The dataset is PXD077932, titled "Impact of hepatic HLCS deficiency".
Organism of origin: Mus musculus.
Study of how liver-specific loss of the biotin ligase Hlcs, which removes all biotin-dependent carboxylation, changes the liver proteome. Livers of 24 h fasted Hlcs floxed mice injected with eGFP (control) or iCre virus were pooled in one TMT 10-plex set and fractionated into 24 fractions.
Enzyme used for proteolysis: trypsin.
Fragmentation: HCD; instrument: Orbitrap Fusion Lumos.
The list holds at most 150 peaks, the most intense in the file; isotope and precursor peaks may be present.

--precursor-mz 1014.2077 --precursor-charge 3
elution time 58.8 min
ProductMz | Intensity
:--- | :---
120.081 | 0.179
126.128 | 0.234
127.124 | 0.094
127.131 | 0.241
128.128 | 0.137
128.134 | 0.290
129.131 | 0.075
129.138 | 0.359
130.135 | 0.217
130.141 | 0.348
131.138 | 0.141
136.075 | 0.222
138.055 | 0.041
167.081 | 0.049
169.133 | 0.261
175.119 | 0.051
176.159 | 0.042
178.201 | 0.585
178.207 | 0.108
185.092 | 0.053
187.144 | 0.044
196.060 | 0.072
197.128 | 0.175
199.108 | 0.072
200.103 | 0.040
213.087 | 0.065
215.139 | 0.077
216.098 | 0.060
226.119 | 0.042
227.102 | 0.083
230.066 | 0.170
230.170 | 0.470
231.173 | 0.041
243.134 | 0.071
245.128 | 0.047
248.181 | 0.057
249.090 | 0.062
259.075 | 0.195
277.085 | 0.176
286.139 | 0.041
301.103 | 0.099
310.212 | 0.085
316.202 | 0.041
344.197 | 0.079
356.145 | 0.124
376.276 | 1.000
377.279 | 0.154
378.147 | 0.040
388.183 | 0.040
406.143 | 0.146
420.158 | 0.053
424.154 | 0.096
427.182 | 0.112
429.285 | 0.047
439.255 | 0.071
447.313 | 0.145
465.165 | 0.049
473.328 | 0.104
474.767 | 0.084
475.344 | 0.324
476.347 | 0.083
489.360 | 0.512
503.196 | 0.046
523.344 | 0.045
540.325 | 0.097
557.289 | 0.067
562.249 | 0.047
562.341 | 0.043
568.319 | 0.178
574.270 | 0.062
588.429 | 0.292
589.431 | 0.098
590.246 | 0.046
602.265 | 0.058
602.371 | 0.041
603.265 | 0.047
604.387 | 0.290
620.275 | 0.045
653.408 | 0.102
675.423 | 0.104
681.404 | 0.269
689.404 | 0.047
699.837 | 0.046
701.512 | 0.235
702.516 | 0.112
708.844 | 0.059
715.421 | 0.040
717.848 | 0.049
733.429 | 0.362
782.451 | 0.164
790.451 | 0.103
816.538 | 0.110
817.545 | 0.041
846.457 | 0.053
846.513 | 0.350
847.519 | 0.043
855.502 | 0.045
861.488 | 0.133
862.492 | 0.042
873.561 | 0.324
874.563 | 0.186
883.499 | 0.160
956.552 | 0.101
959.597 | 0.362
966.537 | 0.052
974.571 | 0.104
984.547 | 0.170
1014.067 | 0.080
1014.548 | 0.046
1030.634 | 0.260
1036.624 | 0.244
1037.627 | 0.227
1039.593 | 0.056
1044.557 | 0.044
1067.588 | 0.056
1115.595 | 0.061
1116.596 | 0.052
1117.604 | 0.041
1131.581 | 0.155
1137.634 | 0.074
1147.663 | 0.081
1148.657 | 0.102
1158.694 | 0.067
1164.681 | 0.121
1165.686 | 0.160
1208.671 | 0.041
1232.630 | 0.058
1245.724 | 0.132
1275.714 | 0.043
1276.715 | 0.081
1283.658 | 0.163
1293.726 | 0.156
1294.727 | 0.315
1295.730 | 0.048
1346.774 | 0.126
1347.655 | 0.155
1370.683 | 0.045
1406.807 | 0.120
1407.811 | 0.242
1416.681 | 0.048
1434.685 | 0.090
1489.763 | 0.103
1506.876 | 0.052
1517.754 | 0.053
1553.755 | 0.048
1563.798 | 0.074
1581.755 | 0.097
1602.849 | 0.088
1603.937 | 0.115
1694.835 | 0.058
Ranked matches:
- RGPTGVITTTM[Oxidation]TDSFLTSQALLEDLK[TMT6plex] [99%]
Monoisotopic mass: 3039.6001 Da
Precursor mass error: +0.4 ppm
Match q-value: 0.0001
Order not fixed by the main ion series: R1-V6
Interpreted peaks:
376.276,y1+
489.360,y2+
604.387,y3+
733.429,y4+
846.513,y5+
959.597,y6+
1030.634,y7+
1158.694,y8+
1245.724,y9+
1346.774,y10+
568.319,b6+
681.404,b7+
782.451,b8+
883.499,b9+
984.547,b10+
1131.581,b11+
1232.630,b12+
1347.655,b13+
1434.685,b14+
717.848,b14++
1581.755,b15+
1694.835,b16+
715.421,y4-H2O+
966.537,b10-H2O+
1067.588,b11-CH4SO+
557.289,b11-H2O++
1283.658,b13-CH4SO+
1370.683,b14-CH4SO+
1416.681,b14-H2O+
708.844,b14-H2O++
1517.754,b15-CH4SO+
540.325,a6+
653.408,a7+
855.502,a9+
956.552,a10+
1553.755,a15+
388.183,int(TSQA)
465.165,int(TM[Oxidation]TD)
120.081,immonium F
230.170,tag ion
126.128,reporter
127.124,reporter
127.131,reporter
128.128,reporter
128.134,reporter
129.131,reporter
129.138,reporter
130.135,reporter
130.141,reporter
131.138,reporter
231.173,tag ion isotope
377.279,y1+ isotope
847.519,y5+ isotope